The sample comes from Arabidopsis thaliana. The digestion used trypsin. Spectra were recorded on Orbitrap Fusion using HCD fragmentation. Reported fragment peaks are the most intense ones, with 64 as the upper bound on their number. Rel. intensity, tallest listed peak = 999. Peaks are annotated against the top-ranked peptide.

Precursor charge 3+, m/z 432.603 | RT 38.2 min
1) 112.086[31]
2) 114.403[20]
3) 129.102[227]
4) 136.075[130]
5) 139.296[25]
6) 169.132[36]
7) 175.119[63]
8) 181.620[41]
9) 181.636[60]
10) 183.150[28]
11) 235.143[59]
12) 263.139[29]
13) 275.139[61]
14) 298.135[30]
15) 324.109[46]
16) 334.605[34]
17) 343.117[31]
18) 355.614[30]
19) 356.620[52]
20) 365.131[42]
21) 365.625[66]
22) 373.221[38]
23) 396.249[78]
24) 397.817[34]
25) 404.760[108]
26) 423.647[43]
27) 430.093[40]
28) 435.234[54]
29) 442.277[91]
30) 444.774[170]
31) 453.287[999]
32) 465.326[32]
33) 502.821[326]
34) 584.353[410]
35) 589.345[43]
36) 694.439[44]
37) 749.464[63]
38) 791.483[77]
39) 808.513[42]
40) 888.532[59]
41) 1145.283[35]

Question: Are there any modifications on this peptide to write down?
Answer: Modifications to report: none.

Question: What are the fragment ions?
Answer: {"112.086": "imm(R-17)", "136.075": "imm(Y)", "175.119": "y1", "235.143": "internal YV-28", "263.139": "internal YV", "275.139": "b2-17", "373.221": "b3-18", "396.249": "y7-17^2+", "404.760": "y7^2+", "442.277": "y4", "444.774": "y8-17^2+", "453.287": "y8^2+", "502.821": "y9^2+", "584.353": "y10^2+", "694.439": "y6-17", "791.483": "y7-17", "808.513": "y7", "888.532": "y8-17"}

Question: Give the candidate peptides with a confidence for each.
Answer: KYVPPLRPIGR (strong); alternatively KYVPPIRPIGR (very weak)
Mass alone cannot separate the I and L versions.